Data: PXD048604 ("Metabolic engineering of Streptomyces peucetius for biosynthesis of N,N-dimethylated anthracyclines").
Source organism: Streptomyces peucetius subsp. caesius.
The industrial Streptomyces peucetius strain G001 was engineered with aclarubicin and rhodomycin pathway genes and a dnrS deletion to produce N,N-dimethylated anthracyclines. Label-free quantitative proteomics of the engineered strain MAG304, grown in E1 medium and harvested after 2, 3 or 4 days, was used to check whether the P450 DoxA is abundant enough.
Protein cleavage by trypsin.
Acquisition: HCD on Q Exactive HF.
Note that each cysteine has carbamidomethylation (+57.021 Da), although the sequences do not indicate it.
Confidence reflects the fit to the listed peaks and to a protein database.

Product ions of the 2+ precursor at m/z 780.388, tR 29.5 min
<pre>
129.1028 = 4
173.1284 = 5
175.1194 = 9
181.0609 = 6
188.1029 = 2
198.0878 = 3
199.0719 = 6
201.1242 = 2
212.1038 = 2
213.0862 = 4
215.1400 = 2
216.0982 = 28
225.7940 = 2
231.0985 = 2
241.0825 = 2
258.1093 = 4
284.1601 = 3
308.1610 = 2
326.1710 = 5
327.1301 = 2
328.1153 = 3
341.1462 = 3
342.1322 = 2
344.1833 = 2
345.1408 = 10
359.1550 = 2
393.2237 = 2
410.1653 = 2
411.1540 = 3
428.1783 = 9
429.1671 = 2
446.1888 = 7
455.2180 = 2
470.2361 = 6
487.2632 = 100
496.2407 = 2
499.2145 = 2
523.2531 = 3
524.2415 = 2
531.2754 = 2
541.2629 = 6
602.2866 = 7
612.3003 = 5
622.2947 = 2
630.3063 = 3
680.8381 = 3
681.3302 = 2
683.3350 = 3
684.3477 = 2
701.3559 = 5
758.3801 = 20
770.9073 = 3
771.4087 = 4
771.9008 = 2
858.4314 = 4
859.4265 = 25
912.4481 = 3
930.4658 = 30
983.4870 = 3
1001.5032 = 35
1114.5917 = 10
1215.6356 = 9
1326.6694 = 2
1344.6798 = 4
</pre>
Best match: SQETLAATGVDPNTR
Match confidence: 99%
Monoisotopic mass: 1558.7587 Da | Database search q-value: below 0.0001 | Source protein: Small ribosomal subunit protein uS13 (rpsM, A0ABY6IA36) | Protein positions: 30-44 | Protein's organism: Streptomyces peucetius | Residues whose order the peaks leave open: S1-Q2, A7-T8, G9-V10, P12-T14
Fragment assignments: {"175.1194": "y1", "487.2632": "y4", "602.2866": "y5", "758.3801": "y7", "930.4658": "y9", "1001.5032": "y10", "1114.5917": "y11", "1215.6356": "y12", "1344.6798": "y13", "216.0982": "b2", "345.1408": "b3", "446.1888": "b4", "630.3063": "b6", "470.2361": "y4-NH3", "912.4481": "y9-H2O", "983.4870": "y10-H2O", "1326.6694": "y13-H2O", "198.0878": "b2-H2O", "199.0719": "b2-NH3", "327.1301": "b3-H2O", "328.1153": "b3-NH3", "428.1783": "b4-H2O", "429.1671": "b4-NH3", "541.2629": "b5-H2O", "612.3003": "b6-H2O", "683.3350": "b7-H2O", "188.1029": "a2", "212.1038": "internal PN", "213.0862": "internal DP", "215.1400": "internal TL", "231.0985": "internal ET", "258.1093": "internal QE", "326.1710": "internal ETL-H2O", "341.1462": "internal QET-H2O", "344.1833": "internal ETL", "359.1550": "internal QET"}